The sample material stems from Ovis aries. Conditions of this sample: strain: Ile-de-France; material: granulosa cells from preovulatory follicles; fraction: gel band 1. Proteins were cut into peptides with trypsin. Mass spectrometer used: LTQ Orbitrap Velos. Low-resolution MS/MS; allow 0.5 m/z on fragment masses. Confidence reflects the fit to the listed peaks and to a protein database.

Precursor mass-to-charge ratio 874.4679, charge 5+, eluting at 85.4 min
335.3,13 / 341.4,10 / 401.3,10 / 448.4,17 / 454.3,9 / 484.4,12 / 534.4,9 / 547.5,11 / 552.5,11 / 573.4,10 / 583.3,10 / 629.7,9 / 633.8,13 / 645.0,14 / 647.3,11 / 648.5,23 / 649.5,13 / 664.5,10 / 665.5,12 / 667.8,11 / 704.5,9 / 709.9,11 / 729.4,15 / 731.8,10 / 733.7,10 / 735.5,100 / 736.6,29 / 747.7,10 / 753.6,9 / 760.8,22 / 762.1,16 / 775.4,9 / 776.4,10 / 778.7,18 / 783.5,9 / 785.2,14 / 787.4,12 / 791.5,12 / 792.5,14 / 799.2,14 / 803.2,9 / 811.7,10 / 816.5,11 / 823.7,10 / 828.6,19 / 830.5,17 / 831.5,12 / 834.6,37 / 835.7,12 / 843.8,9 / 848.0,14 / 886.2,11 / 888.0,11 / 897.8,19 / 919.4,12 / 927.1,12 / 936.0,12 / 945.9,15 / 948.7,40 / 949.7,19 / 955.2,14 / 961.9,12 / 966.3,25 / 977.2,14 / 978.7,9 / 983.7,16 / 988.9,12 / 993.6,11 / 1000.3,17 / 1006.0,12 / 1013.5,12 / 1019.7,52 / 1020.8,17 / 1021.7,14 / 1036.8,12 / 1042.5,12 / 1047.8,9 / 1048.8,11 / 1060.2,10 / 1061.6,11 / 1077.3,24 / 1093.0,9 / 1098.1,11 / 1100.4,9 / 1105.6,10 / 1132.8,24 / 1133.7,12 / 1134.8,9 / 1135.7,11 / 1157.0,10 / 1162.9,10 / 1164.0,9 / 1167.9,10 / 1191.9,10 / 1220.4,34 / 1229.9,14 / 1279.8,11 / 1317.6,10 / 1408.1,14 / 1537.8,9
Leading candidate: LLSHTLLVTLAC[+57.0215]HHPNDFTPAVHASLDKFLANVSTVLTSK
Reliability: 0.99
Error: -1.6 ppm; Matched intensity: 35%; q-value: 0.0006; Observed mass: 4367.303 Da
Ions assigned: 735.5 = y7, 1019.7 = y10, 948.7 = y9, 834.6 = y8, 736.6 = y7 iso1, 966.3 = y18²⁺, 1132.8 = y11, 648.5 = y6, 949.7 = y9 iso1, 448.4 = y4, 1020.8 = y10 iso1, 799.2 = b14²⁺, 335.3 = y3, 649.5 = y6 iso1, 1133.7 = y11 iso1, 665.5 = b6, 835.7 = y8 iso1, 547.5 = y5, 1279.8 = y12, 1162.9 = b11, 534.4 = b5-H2O, 1164.0 = b11 iso1, 978.7 = b9